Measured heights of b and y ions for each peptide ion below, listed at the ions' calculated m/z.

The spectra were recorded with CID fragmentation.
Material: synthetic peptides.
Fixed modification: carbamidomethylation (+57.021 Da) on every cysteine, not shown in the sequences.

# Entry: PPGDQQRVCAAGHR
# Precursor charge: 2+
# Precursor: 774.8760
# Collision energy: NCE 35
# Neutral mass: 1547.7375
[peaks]
252.13 = 1 b3
312.18 = 2 y2
367.16 = 10 b4
369.20 = 2 y3
439.73 = 1 b8^2
440.24 = 3 y4
495.22 = 1 b5
511.27 = 4 y5
591.80 = 100 y10^2
623.28 = 3 b6
649.31 = 2 y11^2
671.30 = 7 y6
677.82 = 15 y12^2
687.82 = 11 b13^2
726.35 = 23 y13^2
770.37 = 4 y7
878.45 = 1 b8
1038.48 = 2 b9
1054.53 = 2 y9
1109.52 = 2 b10
1180.55 = 6 b11
1182.59 = 4 y10
1237.57 = 5 b12
1374.63 = 31 b13
//

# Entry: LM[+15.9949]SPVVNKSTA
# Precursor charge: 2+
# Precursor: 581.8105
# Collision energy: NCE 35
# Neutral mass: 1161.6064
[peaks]
191.10 = 4 y2
260.64 = 2 y5^2
261.13 = 39 b2
278.13 = 3 y3
310.17 = 1 y6^2
348.16 = 28 b3
406.23 = 11 y4
408.23 = 6 y8^2
443.25 = 25 b8^2
445.21 = 4 b4
451.75 = 9 y9^2
486.76 = 11 b9^2
520.27 = 58 y5
525.27 = 12 y10^2
537.29 = 43 b10^2
544.28 = 16 b5
619.34 = 21 y6
643.35 = 17 b6
718.41 = 9 y7
757.39 = 10 b7
815.46 = 65 y8
885.49 = 18 b8
902.49 = 100 y9
972.52 = 13 b9
1049.53 = 2 y10
//

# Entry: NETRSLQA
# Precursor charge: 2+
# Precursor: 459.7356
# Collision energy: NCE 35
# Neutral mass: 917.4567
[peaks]
218.11 = 12 y2
244.09 = 22 b2
345.14 = 2 b3
351.18 = 3 b6^2
402.71 = 3 y7^2
415.21 = 100 b7^2
418.23 = 4 y4
501.24 = 3 b4
574.33 = 5 y5
588.27 = 2 b5
675.38 = 36 y6
701.36 = 28 b6
//

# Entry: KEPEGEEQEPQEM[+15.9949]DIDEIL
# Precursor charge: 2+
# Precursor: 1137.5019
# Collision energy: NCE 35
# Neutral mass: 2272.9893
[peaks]
484.24 = 3 b4
602.34 = 2 y5
670.30 = 8 b6
799.35 = 15 b7
836.84 = 3 b14^2
864.40 = 3 y7
893.38 = 11 b15^2
927.41 = 15 b8
950.89 = 16 b16^2
993.44 = 3 y8
1015.41 = 41 b17^2
1056.45 = 73 b9
1071.95 = 100 b18^2
1121.50 = 1 y9
1153.50 = 3 b10
1218.56 = 50 y10
1281.56 = 7 b11
1347.60 = 6 y11
1410.60 = 8 b12
1475.66 = 3 y12
1557.64 = 4 b13
1604.70 = 2 y13
1672.66 = 3 b14
1785.75 = 4 b15
1790.76 = 2 y15
//

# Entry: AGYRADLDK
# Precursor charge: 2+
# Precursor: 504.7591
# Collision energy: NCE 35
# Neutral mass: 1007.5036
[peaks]
147.11 = 5 y1
262.14 = 11 y2
281.15 = 2 y5^2
359.20 = 1 y6^2
374.19 = 1 b7^2
375.22 = 52 y3
431.71 = 11 b8^2
440.73 = 10 y7^2
448.23 = 19 b4
469.24 = 10 y8^2
490.25 = 7 y4
519.27 = 3 b5
561.29 = 4 y5
634.29 = 100 b6
717.39 = 2 y6
747.38 = 23 b7
862.41 = 76 b8
880.45 = 12 y7
//